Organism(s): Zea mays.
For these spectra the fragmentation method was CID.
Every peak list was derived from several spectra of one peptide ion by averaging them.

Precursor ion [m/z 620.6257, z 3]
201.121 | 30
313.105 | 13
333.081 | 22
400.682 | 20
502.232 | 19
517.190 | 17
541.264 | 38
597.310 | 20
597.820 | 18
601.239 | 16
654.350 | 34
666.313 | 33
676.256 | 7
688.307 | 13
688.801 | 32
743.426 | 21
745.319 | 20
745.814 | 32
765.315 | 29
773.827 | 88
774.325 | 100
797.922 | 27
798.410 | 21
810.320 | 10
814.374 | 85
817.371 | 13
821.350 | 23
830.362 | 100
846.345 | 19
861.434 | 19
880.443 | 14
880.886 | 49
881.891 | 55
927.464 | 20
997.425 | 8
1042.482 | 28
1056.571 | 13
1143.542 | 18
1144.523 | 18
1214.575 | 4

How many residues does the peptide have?
It has 16 residues.

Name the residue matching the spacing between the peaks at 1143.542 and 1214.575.
Taking the difference yields 71.033, in agreement with alanine (A), residue mass 71.037.

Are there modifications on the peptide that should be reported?
Yes, namely carbamidomethylation on C6 and carbamidomethylation on C11.

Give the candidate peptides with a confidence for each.
VTLGDC[Carbamidomethyl]ATDIC[Carbamidomethyl]IEHQK, probability 0.99

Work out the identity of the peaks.
b2 = 201.121, int. GDC[Carbamidomethyl] = 333.081, int. DIC[Carbamidomethyl]I = 502.232, y4 = 541.264, y5 = 654.350, y12²⁺ = 745.319, y12²⁺ 13C = 745.814, y13-NH3²⁺ = 765.315, y13²⁺ = 773.827, y13²⁺ 13C = 774.325, y6 = 814.374, y14-H2O²⁺ = 821.350, y14²⁺ = 830.362, y15²⁺ = 880.886, y7 = 927.464, y8 = 1042.482, y9 = 1143.542, y10 = 1214.575